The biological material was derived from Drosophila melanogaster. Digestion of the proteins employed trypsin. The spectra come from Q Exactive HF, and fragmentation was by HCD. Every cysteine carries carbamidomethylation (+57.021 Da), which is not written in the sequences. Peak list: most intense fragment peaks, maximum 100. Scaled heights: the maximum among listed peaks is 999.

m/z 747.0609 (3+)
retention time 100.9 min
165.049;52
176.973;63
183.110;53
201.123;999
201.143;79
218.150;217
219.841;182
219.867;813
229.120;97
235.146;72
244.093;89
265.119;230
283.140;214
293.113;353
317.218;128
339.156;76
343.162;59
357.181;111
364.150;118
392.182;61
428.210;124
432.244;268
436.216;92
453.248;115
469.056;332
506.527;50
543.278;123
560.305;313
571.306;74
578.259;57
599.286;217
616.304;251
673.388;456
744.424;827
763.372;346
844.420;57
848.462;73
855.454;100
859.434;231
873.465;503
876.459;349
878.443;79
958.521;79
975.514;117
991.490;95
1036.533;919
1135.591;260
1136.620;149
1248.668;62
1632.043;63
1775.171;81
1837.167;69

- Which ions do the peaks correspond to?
  218.150 is y2 +AK; 317.218 is y3 +V; 432.244 is y4 +D; 560.305 is y5 +Q; 673.388 is y6 +L; 744.424 is y7 +A; 873.465 is y8 +E; 1036.533 is y9 +Y; 1135.591 is y10 +V; 229.120 is b2 +DL; 844.420 is b8; 991.490 is b9 +F; 543.278 is y5-NH3; 855.454 is y8-H2O; 201.123 is a2; 244.093 is int. QD; 265.119 is int. YE-CO; 283.140 is int. PAN; 293.113 is int. YE; 343.162 is int. QDV; 364.150 is int. YEA; 392.182 is int. VYE; 453.248 is int. PANGL

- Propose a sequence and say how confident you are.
  DLPANGLYFLVYEALQDVAK (confident)

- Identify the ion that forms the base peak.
  m/z 201.123 = a2; the first 2 residues (DL), charge 1+, minus CO.

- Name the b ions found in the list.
  b2, b8 and b9.

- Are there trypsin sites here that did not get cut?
  No, none.